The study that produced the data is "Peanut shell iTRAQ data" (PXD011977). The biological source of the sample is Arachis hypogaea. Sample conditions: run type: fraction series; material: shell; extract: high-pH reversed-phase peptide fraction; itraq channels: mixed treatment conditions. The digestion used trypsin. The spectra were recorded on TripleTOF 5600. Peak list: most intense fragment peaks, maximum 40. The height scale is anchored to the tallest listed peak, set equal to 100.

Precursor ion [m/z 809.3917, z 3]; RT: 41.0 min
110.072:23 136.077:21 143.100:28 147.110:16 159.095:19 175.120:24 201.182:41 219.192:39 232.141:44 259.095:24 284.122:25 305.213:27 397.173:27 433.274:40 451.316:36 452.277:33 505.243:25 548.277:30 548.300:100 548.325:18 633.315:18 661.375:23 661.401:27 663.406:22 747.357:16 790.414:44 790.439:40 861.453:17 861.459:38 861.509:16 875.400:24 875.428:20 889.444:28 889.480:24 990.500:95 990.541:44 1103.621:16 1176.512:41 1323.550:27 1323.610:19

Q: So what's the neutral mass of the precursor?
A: With 1.00728 as the proton mass, (m/z − 1.00728) × 3 = 2425.153 Da.

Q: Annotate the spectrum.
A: y1 175.120, y2 232.141, tag ion 305.213, b1 433.274, y4 505.243, b2 548.300, y5 633.315, b3 661.375, y6 747.357, b4 790.414, b5 861.459, y7 875.400, b6 990.500, y10 1176.512, y11 1323.550

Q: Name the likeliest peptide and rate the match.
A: (itraq8)-QDIEAELFGEDQNQSWGR
Match probability: 0.99

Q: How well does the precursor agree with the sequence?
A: The error is +3.3 ppm, given a calculated m/z of 809.3890.

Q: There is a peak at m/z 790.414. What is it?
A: m/z 790.414 corresponds to b4, i.e. the first 4 residues (QDIE), charge 1+.

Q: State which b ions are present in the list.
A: b1, b2, b3, b4, b5 and b6.